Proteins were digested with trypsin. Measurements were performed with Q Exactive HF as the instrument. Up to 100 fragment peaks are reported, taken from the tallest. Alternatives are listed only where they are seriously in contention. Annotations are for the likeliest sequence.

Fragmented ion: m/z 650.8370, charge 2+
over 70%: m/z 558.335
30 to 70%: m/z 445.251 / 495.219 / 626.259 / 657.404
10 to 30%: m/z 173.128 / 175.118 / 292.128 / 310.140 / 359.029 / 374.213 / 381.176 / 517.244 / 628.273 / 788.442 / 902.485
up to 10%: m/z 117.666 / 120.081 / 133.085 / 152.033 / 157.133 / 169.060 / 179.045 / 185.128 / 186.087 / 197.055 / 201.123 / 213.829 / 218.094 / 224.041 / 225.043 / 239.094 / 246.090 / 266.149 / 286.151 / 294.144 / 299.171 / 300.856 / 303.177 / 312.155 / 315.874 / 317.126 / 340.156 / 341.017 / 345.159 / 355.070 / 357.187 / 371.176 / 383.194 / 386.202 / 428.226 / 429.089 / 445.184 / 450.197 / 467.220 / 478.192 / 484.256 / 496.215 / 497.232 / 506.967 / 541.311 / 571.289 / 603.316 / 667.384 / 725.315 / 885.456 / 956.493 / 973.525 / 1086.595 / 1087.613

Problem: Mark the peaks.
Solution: 157.133: internal LA-28; 173.128: internal SL-28; 175.118: y1; 185.128: internal LA; 186.087: internal AN; 201.123: internal SL; 286.151: y2-17; 294.144: b3-18; 299.171: internal LAN; 303.177: y2; 312.155: b3; 357.187: y3-17; 374.213: y3; 383.194: b4; 386.202: internal SLAN; 428.226: y4-17; 445.251: y4; 497.232: b5; 541.311: y5-17; 558.335: y5; 626.259: b6-18; 657.404: y6

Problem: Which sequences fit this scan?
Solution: (-17.03)-QSLANM(+15.99)VLAAQR (confidence 99%)